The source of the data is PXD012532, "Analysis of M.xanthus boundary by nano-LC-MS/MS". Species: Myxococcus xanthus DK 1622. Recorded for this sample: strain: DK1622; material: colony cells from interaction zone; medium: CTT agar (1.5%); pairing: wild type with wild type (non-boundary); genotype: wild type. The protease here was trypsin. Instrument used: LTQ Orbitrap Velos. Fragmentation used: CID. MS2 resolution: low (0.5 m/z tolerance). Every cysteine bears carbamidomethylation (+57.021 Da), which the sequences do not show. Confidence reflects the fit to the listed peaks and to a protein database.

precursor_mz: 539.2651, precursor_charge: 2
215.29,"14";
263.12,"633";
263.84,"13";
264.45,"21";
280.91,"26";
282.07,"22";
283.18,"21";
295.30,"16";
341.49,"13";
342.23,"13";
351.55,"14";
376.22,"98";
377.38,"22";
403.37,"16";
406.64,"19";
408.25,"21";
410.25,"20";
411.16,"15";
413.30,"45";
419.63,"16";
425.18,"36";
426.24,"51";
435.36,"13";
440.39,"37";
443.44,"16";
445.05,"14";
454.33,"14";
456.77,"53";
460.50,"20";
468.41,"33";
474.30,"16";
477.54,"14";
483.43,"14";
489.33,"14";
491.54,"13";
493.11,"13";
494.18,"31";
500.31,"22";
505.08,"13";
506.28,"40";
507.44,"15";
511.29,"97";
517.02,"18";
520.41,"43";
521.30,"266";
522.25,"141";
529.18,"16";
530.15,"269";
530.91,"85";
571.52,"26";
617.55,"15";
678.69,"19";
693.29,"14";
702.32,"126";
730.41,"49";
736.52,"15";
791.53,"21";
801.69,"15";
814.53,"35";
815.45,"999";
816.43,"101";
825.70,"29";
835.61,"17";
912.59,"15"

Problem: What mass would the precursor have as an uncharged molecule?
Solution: By the relation M = (m/z − 1.00728) × 2, M is 1076.516 Da.

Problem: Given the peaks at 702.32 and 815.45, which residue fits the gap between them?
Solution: The peaks are 113.13 apart, matching leucine or isoleucine (L/I) with residue mass 113.08.

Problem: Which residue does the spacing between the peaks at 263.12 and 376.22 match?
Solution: The observed gap, 113.10, agrees with the residue mass of leucine or isoleucine (L/I), 113.08.

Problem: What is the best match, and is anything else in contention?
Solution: RDPMAMLPF
Assignment confidence: very high, 98%

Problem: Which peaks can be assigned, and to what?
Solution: 263.12 = y2; 376.22 = y3; 377.38 = y3 isotope; 408.25 = b7 2+; 456.77 = b8 2+; 500.31 = b4; 530.15 = p-H2O 2+; 702.32 = b6; 815.45 = b7; 816.43 = b7 isotope